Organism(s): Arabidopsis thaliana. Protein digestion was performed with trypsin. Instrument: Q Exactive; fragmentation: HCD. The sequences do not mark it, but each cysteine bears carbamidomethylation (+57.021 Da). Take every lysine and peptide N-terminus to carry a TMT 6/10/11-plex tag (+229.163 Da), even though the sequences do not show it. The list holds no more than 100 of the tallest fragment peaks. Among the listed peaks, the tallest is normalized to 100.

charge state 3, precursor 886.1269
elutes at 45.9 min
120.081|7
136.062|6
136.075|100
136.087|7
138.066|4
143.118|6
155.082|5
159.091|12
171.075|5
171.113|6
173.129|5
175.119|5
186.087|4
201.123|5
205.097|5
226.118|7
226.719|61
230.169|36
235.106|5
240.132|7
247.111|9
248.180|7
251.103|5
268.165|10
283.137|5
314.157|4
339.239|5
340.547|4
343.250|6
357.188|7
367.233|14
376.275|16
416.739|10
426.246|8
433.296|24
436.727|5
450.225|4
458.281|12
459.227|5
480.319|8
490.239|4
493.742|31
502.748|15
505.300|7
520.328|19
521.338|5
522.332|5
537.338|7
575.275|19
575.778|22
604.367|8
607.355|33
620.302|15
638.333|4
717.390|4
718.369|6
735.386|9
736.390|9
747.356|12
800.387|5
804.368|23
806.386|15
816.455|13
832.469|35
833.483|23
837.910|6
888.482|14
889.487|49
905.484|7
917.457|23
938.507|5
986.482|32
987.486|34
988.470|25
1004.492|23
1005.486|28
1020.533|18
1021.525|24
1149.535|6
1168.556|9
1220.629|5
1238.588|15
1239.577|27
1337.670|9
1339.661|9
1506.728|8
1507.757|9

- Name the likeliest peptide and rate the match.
  LDECGLSYAVVSIMGPQSSGK 99%

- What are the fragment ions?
  136.08 Y immonium; 143.12 int GL-CO; 155.08 int GP; 171.11 int GL; 173.13 int LS-CO; 201.12 int LS; 226.12 int PQ; 230.17 whole tag; 235.11 int YA; 251.10 int SY; 283.14 int GPQ; 343.25 b1; 376.28 y1; 416.74 y6++; 433.30 y2; 436.73 y7-NH3++; 458.28 b2; 520.33 y3; 521.34 y3 M+1; 607.36 y4; 717.39 y5-H2O; 747.36 b4; 804.37 b5; 832.47 y6; 833.48 y6 M+1; 889.49 y7; 917.46 b6; 986.48 b7-H2O; 987.49 b7-H2O M+1; 1004.49 b7; 1005.49 b7 M+1; 1020.53 y8; 1149.54 b8-H2O; 1220.63 y10; 1238.59 b9; 1337.67 b10

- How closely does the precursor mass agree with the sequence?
  Theoretical m/z = 886.1291, thus error = -2.4 ppm.

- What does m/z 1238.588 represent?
  For m/z 1238.588, the assignment is b9: the first 9 residues (LDECGLSYA), charge 1+.